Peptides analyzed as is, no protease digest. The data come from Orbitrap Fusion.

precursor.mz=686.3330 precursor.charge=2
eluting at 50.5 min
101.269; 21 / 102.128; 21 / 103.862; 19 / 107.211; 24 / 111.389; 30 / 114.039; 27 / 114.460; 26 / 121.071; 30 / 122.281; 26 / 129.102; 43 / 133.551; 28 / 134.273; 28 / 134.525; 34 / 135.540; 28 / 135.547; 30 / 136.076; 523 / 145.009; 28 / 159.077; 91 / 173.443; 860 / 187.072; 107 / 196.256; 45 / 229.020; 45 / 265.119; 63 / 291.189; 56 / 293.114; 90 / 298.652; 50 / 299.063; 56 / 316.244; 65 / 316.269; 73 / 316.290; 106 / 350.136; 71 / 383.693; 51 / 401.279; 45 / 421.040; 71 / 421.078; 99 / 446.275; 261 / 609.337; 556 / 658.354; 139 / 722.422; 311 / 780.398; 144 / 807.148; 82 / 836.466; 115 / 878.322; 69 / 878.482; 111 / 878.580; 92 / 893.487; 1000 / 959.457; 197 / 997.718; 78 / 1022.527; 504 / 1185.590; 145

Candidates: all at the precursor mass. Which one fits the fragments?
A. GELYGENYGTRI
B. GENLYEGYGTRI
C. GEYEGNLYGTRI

Which one? C, GEYEGNLYGTRI. The matched b and y ions number 4 for A, 4 for B and 9 for C.

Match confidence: 0.99
Ion assignments: 136.076 = Imm-Y | 159.077 = a2 | 187.072 = b2 | 265.119 = EY-CO internal | 293.114 = EY internal | 350.136 = b3 | 446.275 = y4 | 609.337 = y5 | 722.422 = y6 | 836.466 = y7 | 893.487 = y8 | 1022.527 = y9 | 1185.590 = y10